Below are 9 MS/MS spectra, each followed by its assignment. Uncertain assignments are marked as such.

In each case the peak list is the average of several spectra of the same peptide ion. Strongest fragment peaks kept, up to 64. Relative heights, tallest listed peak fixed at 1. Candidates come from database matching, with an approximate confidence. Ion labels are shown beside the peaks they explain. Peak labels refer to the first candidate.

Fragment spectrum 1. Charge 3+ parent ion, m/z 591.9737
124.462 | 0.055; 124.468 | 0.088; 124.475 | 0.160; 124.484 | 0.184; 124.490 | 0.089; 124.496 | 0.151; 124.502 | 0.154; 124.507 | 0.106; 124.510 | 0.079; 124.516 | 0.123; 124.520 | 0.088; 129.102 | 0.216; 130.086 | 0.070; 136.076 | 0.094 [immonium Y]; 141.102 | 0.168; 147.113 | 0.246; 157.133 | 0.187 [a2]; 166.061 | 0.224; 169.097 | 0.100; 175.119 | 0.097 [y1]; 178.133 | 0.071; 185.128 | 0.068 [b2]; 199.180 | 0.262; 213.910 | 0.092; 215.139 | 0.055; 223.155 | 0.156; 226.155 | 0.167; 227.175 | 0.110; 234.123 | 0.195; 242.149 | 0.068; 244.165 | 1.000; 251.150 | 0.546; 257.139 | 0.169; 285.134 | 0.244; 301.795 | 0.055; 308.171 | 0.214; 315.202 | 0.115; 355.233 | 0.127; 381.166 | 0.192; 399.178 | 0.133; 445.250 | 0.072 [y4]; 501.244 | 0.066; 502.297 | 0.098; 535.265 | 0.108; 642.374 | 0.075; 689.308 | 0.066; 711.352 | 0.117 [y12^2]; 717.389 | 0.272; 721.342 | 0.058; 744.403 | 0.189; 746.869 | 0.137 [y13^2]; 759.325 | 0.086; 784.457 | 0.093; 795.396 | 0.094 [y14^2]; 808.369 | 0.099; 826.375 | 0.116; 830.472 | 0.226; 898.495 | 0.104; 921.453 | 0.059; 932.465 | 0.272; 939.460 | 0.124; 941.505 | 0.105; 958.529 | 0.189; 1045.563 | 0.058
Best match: ALPATC(+57.02)RPEGYLAAQR
Probability: 90%
Elemental formula: C76H124N24O23S
Theoretical neutral mass: 1772.8992 Da
Residues the ladder does not order: A1-L2, T5-L12, A13-Q15

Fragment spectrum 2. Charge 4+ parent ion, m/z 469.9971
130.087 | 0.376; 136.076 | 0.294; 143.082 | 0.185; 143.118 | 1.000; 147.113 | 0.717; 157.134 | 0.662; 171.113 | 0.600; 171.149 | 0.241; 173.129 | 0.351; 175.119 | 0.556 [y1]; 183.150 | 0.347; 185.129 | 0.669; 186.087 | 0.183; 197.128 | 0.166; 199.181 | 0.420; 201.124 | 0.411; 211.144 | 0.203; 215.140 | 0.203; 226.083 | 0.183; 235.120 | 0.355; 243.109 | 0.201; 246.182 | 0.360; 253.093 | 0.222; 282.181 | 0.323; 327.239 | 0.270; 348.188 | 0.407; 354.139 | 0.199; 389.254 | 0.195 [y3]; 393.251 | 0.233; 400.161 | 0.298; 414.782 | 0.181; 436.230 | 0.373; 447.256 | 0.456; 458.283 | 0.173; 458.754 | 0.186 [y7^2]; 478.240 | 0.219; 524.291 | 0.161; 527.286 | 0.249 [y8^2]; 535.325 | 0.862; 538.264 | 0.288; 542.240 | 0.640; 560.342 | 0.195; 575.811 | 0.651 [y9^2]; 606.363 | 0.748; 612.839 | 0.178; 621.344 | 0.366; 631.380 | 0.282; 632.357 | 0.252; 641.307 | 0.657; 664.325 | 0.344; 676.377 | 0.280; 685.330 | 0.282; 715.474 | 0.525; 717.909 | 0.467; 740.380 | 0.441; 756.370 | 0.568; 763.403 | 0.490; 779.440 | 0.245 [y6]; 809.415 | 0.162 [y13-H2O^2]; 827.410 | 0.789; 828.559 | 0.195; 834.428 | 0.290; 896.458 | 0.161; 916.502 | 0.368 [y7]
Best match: AGLEN(+0.98)QLPHHFKDTLR
Probability: 90%
Elemental formula: C83H129N25O25
Theoretical neutral mass: 1875.9591 Da
Residues the ladder does not order: A1-L7, F11-D13, T14-L15

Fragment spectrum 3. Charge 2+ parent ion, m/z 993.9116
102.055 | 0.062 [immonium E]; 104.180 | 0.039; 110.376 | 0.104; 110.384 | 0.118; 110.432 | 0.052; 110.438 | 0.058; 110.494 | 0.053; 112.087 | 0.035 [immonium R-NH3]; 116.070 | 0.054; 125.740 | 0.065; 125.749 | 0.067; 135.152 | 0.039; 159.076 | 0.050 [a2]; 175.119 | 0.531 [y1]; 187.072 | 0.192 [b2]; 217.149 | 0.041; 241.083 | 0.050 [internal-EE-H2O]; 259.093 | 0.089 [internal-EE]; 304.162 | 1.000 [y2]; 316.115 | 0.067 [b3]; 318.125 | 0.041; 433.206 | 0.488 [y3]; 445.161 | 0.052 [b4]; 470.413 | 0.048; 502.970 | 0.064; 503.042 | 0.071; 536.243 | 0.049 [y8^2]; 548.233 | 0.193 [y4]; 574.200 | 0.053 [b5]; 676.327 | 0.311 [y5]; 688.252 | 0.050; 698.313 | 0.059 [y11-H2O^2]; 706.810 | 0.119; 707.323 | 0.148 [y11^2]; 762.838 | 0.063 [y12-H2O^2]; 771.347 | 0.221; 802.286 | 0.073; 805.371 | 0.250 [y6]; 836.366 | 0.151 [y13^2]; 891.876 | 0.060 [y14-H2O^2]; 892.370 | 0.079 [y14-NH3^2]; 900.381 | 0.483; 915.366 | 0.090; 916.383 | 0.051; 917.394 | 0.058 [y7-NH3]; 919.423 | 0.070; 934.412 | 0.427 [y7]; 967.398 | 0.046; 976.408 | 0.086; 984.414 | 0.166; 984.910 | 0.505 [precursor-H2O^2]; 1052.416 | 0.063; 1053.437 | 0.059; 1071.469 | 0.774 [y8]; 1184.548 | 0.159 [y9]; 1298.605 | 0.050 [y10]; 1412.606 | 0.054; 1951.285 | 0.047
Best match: ADEEEN(+0.98)NLHEEKDEER
Probability: 65%
Not ruled out: ADEEENN(+0.98)LHEEKDEER [35%]
The fragments leave the site open.

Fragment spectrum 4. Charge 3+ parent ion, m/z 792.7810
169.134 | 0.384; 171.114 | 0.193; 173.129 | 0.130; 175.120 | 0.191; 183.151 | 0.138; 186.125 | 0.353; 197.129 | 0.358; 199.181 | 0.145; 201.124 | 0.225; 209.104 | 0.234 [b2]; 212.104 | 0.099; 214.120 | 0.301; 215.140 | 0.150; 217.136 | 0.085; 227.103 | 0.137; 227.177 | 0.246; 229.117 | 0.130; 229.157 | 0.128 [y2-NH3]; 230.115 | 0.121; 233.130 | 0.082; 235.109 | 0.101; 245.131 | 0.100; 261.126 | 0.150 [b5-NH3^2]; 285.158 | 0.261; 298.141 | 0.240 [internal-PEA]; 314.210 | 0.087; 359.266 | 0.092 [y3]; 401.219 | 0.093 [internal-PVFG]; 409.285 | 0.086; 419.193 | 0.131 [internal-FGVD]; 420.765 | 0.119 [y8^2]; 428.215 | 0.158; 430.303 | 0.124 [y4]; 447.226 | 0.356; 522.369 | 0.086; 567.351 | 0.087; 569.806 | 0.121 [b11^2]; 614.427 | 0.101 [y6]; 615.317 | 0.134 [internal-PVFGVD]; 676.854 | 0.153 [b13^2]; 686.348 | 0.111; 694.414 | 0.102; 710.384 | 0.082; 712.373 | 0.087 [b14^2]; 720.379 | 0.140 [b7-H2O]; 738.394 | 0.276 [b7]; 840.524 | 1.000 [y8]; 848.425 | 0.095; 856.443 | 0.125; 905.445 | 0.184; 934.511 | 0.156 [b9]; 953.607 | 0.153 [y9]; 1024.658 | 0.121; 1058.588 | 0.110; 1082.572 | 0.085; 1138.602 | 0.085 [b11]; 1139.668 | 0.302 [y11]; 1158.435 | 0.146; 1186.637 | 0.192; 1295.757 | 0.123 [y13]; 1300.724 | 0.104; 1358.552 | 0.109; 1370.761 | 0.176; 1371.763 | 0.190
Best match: AHNKSSIPVFGVDALPEALALVK
Probability: 99%
Elemental formula: C109H178N28O31
Theoretical neutral mass: 2375.3213 Da
Residues the ladder does not order: A1-H2, N3-I7, P8-V9, P16-E17, A18-L19, L21-K23

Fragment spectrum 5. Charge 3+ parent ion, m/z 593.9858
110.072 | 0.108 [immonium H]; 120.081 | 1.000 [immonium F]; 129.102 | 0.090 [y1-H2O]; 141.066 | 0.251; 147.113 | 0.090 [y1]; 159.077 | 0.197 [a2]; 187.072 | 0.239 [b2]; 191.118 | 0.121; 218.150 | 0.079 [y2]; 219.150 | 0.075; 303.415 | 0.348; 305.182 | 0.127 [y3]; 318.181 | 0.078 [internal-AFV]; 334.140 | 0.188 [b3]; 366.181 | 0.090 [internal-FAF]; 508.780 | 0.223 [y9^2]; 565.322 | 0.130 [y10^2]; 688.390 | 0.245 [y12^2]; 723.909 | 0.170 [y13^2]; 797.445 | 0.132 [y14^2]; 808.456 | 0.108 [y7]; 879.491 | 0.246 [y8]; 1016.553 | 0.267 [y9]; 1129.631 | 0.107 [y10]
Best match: ADFAFVLHALNYLSAK
Probability: 99%
Elemental formula: C85H126N20O22
Theoretical neutral mass: 1778.9356 Da
Residues the ladder does not order: A1-D2, F5-V6, L10-L13

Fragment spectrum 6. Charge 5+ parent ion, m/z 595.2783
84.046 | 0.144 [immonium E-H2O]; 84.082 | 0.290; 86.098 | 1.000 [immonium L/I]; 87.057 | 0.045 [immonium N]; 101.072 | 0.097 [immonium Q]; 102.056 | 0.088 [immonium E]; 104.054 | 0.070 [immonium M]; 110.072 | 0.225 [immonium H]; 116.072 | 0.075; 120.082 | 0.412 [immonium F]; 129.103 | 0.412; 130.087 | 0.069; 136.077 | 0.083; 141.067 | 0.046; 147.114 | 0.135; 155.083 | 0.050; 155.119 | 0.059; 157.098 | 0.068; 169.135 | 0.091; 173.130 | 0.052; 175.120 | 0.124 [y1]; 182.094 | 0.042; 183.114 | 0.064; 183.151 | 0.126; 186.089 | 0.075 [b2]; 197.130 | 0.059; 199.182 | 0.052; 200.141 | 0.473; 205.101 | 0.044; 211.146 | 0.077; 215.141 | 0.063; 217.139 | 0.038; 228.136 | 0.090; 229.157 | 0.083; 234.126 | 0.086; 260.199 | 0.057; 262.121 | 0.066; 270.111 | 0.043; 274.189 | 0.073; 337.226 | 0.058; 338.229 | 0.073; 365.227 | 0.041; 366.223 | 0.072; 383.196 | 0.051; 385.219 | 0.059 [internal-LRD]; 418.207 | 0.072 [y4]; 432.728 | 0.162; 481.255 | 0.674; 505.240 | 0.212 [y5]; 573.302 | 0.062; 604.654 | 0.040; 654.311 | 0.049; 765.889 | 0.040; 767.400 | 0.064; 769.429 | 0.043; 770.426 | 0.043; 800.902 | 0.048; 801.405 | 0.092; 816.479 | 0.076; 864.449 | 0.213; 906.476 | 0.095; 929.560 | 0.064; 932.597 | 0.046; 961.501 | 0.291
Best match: ANELMEEFHIEHLRDSMGQSLSGGER
Probability: 60%
Not ruled out: something else [40%]

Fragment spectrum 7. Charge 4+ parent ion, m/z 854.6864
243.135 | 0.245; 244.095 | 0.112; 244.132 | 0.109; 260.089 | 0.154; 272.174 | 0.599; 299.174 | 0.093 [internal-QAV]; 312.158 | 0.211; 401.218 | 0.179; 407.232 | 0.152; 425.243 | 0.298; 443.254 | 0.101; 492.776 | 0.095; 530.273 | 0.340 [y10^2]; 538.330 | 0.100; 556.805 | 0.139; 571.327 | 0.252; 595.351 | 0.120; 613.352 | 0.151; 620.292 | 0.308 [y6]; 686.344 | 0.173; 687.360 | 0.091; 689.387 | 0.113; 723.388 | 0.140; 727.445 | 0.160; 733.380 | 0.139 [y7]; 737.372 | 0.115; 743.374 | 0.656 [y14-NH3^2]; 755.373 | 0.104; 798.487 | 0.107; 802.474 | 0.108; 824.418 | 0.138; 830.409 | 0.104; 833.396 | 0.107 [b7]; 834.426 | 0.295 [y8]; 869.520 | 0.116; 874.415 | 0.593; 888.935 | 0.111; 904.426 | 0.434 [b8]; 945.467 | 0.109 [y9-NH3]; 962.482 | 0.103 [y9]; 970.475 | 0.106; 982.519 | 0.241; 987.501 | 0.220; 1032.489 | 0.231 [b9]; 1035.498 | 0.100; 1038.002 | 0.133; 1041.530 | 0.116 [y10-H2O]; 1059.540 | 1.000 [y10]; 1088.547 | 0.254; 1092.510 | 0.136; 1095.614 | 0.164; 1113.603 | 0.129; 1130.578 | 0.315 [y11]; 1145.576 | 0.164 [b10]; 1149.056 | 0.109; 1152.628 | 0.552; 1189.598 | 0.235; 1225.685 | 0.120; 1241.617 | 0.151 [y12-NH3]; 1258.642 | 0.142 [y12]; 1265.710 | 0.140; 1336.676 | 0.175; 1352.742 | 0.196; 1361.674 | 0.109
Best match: AMKPEEFAQIQQAVITQMLQAPQTLGEEASK
Probability: 90%
Elemental formula: C148H243N39O49S2
Theoretical neutral mass: 3414.7163 Da
Residues the ladder does not order: A1-F7, Q11-L19, G26-K31

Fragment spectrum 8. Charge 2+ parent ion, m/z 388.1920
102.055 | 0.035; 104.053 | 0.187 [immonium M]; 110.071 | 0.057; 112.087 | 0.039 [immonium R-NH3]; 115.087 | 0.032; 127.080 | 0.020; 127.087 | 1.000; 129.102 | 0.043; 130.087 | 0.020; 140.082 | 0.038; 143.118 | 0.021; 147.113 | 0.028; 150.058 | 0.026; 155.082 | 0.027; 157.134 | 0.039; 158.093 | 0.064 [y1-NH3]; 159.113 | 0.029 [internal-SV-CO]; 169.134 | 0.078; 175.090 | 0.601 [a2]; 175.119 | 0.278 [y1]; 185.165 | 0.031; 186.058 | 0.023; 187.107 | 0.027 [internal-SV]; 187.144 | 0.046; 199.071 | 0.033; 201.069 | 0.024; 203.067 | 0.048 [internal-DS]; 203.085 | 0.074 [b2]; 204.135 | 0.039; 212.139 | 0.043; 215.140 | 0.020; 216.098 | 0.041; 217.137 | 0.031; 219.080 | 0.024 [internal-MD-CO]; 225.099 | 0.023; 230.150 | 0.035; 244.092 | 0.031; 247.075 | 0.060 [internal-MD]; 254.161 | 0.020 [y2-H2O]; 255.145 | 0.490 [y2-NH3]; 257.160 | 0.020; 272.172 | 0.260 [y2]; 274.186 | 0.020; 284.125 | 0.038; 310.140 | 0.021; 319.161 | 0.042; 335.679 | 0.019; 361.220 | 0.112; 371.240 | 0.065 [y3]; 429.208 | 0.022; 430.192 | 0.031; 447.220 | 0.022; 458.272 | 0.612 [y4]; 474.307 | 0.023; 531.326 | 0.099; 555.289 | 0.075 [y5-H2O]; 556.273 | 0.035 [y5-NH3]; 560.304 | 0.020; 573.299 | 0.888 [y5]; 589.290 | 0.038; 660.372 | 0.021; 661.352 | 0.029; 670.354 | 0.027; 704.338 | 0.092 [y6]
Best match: AMDSVPR
Probability: 99%
Elemental formula: C31H54N10O11S
Theoretical neutral mass: 774.3694 Da
Residues the ladder does not order: none

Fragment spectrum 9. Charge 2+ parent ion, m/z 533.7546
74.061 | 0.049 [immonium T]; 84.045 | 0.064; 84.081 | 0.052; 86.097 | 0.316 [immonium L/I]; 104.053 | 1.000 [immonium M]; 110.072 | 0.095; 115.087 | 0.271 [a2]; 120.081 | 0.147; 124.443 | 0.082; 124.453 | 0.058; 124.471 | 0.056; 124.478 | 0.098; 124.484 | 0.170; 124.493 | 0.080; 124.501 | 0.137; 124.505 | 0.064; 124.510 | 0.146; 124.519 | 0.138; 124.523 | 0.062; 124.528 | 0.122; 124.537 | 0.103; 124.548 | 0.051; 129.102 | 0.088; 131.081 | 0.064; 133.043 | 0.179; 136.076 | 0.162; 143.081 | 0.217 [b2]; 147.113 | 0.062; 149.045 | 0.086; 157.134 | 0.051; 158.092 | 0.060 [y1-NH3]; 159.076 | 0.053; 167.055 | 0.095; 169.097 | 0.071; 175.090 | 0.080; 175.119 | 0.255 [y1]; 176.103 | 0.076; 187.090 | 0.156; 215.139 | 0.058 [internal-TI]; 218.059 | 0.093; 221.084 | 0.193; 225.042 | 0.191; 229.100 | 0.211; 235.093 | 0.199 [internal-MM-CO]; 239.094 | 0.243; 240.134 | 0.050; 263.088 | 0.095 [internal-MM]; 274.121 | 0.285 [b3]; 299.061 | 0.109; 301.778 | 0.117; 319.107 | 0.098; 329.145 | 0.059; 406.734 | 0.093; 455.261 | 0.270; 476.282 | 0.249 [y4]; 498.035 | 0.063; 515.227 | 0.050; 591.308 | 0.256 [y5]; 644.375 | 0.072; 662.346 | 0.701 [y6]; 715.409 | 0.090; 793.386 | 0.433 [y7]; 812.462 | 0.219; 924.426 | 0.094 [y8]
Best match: AAMMADTISR
Probability: 99%
Elemental formula: C42H75N13O15S2
Theoretical neutral mass: 1065.4947 Da
Residues the ladder does not order: T7-S9

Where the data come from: Sample from Escherichia coli. How were the ions fragmented? By HCD.